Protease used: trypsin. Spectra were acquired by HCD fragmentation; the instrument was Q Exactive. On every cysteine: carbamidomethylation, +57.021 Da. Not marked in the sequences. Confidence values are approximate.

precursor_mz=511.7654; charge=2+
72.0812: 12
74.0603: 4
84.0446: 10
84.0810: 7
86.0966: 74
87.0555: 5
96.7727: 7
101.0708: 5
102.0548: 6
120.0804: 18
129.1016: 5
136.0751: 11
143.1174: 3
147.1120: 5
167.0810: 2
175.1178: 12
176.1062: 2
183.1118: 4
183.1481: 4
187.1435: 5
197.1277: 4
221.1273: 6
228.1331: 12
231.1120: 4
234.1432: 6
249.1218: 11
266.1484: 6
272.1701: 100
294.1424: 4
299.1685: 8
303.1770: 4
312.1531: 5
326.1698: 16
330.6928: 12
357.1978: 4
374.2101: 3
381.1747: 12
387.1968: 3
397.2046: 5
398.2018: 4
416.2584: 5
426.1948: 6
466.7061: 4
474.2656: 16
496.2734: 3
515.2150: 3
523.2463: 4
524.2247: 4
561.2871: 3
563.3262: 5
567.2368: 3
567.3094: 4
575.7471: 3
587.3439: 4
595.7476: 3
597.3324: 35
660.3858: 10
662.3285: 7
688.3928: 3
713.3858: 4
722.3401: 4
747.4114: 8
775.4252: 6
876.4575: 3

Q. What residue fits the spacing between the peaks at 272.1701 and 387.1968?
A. The gap is 115.0267, which matches aspartate (D), residue mass 115.0269.

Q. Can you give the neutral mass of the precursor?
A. (m/z − 1.00728) × 2 = 1021.516 Da.

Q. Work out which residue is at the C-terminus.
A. Arginine, i.e. R.

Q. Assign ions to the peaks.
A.
y(2)	272.1701
immonium L/I	86.0966
y(5)	597.3324
PLD internal	326.1698
y(1)	175.1178
IN internal	228.1331
a(1)	84.0446
y(5)++	299.1685
b(4)	426.1948
immonium N	87.0555
immonium Q	101.0708
b(3)	312.1531
b(3)-H2O	294.1424
a(4)	398.2018
b(5)	523.2463
y(3)	387.1968

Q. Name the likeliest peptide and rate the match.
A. [Gln->pyro-Glu]-QSINPLDPR
Probability correct: 98%
Other possibilities: nothing close

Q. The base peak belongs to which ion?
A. Identity of m/z 272.1701: y(2) - the last 2 residues (PR), charge 1+.

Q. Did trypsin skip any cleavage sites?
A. None present.

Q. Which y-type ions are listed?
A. y1, y2, y3 and y5.

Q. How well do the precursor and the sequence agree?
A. Theoretical m/z 511.7669; mass error -2.9 ppm.